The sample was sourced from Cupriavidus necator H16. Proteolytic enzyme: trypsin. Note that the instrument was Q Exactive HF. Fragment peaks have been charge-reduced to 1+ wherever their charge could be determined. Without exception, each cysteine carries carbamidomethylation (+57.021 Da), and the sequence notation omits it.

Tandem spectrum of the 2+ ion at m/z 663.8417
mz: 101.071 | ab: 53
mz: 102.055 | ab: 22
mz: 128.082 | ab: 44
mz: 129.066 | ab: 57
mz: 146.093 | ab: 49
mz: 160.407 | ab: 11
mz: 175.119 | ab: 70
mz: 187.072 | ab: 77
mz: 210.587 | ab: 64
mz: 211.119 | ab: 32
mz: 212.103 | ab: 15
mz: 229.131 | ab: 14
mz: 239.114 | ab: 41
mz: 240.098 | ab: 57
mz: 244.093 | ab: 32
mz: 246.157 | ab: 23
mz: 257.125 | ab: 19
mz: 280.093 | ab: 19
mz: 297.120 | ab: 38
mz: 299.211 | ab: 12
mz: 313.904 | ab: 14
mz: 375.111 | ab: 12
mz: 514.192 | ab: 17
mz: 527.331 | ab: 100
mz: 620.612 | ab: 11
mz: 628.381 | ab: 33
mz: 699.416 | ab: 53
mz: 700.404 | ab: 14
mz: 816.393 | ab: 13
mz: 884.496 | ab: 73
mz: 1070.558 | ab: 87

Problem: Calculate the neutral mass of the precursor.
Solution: That works out to 1325.669 Da: (m/z − 1.00728) × 2.

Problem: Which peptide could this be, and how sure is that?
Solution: QQGEGQATPALAR
Probability correct: 0.99

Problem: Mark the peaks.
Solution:
  527.331 y5
  1070.558 y11
  187.072 internal GE
  884.496 y9
  175.119 y1
  240.098 b2-NH3
  699.416 y7
  101.071 a1
  239.114 b2-H2O
  297.120 b3-NH3
  628.381 y6
  244.093 internal GEG
  246.157 y2
  102.055 immonium E
  257.125 b2
  229.131 a2

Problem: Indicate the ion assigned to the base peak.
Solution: m/z 527.331 is y5: the last 5 residues (PALAR), charge 1+.

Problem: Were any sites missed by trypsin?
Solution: None present.

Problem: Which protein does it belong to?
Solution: Ribonuclease E (cafA2, Q0K8K8), residues 679 to 691.